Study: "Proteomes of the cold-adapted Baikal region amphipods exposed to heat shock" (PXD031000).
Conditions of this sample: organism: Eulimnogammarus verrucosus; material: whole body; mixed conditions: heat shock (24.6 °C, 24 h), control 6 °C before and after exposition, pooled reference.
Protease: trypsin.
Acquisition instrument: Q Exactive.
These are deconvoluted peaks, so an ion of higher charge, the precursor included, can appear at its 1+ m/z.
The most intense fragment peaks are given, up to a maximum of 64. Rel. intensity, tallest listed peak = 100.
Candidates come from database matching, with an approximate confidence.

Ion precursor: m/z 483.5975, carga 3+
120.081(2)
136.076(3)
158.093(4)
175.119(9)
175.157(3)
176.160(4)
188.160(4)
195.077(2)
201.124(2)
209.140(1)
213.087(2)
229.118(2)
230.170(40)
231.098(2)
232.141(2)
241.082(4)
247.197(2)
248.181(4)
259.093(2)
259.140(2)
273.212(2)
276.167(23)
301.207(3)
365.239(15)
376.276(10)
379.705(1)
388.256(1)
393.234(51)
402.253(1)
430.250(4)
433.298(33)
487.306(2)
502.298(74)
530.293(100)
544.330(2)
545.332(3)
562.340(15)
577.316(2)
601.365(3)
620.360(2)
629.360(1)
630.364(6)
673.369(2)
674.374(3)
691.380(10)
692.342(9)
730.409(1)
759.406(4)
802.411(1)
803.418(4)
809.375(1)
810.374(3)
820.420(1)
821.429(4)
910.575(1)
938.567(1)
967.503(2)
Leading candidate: [+229.1629]-YHVEEEGK[+229.1629]
Match probability: 99%
PTMs: a TMT 6/10/11-plex tag on the N-terminus and a TMT 6/10/11-plex tag on K8
Formula: C59[13C]8H103N13[15N]2O20
Monoisotopic mass: 1447.7713 Da
Share of listed intensity explained: 76%
Neutral mass: 1447.771 Da
Order taken from the database: none
Ion assignments: {"530.293": "b2", "502.298": "a2", "393.234": "b1", "230.170": "cleaved tag", "433.298": "y2", "365.239": "a1", "562.340": "y3", "691.380": "y4", "376.276": "y1", "241.082": "int(EE-H2O)", "136.076": "immonium Y", "601.365": "a3", "229.118": "int(VE)", "544.330": "y3-H2O", "201.124": "int(VE-CO)", "259.093": "int(EE)", "231.098": "int(EE-CO)", "673.369": "y4-H2O", "379.705": "b4++", "802.411": "y5-H2O", "629.360": "b3", "820.420": "y5"}